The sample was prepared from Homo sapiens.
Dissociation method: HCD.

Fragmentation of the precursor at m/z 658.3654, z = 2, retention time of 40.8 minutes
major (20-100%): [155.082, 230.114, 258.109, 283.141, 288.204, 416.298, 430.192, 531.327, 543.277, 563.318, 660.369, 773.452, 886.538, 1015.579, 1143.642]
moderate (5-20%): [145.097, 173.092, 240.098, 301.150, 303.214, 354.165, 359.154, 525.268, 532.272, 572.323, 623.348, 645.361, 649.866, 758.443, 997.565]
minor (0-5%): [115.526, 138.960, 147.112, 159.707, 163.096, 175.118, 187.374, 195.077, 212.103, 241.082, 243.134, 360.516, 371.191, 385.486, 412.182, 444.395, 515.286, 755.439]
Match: ATQELIEDLRK (0.99)
Molecular formula: C56H98N16O20
Monoisotopic mass: 1314.7143 Da
Precursor mass error: +1.5 ppm
Matched intensity: 86%
Residues whose order the peaks leave open: A1-T2
Explained peaks: 147.112 -> y1; 303.214 -> y2; 416.298 -> y3; 531.327 -> y4; 660.369 -> y5; 773.452 -> y6; 886.538 -> y7; 1015.579 -> y8; 1143.642 -> y9; 572.323 -> y9++; 173.092 -> b2; 301.150 -> b3; 430.192 -> b4; 543.277 -> b5; 755.439 -> y6-H2O; 997.565 -> y8-H2O; 563.318 -> y9-H2O++; 155.082 -> b2-H2O; 283.141 -> b3-H2O; 412.182 -> b4-H2O; 525.268 -> b5-H2O; 145.097 -> a2; 515.286 -> a5; 212.103 -> internal-TQ-H2O; 230.114 -> internal-TQ; 240.098 -> internal-QE-H2O; 243.134 -> internal-EL; 258.109 -> internal-QE; 359.154 -> internal-TQE; 371.191 -> internal-QEL